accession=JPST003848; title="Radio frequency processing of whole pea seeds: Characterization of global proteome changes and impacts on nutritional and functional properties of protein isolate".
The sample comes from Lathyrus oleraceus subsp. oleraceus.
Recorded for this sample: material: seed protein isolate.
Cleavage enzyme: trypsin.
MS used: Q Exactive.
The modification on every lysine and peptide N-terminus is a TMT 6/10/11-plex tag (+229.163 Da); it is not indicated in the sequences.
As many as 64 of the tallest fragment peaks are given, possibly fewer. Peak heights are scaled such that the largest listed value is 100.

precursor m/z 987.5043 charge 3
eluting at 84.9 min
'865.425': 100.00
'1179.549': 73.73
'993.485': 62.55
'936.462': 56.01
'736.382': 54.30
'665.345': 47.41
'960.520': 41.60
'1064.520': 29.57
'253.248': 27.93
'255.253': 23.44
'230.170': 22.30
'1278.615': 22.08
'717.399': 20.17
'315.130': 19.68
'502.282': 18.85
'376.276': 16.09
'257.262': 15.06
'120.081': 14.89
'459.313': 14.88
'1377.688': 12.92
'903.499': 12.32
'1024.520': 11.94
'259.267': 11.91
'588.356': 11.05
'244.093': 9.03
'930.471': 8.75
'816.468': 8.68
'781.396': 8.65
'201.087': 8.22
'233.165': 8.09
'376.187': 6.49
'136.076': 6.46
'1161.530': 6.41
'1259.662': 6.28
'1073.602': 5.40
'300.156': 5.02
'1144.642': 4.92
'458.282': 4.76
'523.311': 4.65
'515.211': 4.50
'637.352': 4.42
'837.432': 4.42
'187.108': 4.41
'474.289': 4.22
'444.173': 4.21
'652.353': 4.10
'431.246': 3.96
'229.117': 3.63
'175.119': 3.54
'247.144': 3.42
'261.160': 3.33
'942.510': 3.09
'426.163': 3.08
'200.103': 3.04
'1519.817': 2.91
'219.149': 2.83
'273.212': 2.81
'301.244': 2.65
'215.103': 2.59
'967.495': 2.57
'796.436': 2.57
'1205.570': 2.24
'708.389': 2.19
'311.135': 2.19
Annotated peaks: y_1 at 376.276, y_2 at 523.311, y_3 at 652.353, y_4 at 781.396, y_6 at 967.495, y_7 at 1024.520, b_2 at 431.246, b_3 at 502.282, b_4 at 665.345, b_5 at 736.382, b_6 at 865.425, b_7 at 936.462, b_8 at 993.485, b_9 at 1064.520, b_10 at 1179.549, b_11 at 1278.615, b_12 at 1377.688, y_2-CH4SO at 459.313, y_3-CH4SO at 588.356, y_4-CH4SO at 717.399, y_5-CH4SO at 816.468, y_6-CH4SO at 903.499, y_7-CH4SO at 960.520, y_8-CH4SO at 1073.602, y_9-CH4SO at 1144.642, y_10-CH4SO at 1259.662, y_12-CH4SO at 1519.817, b_10-H2O at 1161.530, a_3 at 474.289, a_4 at 637.352, a_5 at 708.389, a_6 at 837.432, internal SV at 187.108, internal AGA at 200.103, internal AE at 201.087, internal DV at 215.103, internal VF-CO at 219.149, internal ID at 229.117, internal FI-CO at 233.165, internal GAD at 244.093, internal VF at 247.144, internal FI at 261.160, internal IDA at 300.156, internal AGAD at 315.130, internal FID at 376.187, imm. F at 120.081, imm. Y at 136.076, whole tag at 230.170
Potential peptides:
1) SNAYAEAGADVVFIDALGSVEEM(ox)K, 99%
Chemical formula: C124[13C]8H208N28[15N]2O44S | Calculated mass: 2959.4890 Da | Precursor mass error: +0.7 ppm | Share of listed intensity explained: 87% | Backbone bonds with an ion: 17 of 23 | Neutral mass: 2959.491 Da | Residues whose order the peaks leave open: S1-N2, F13-L17, S19-V20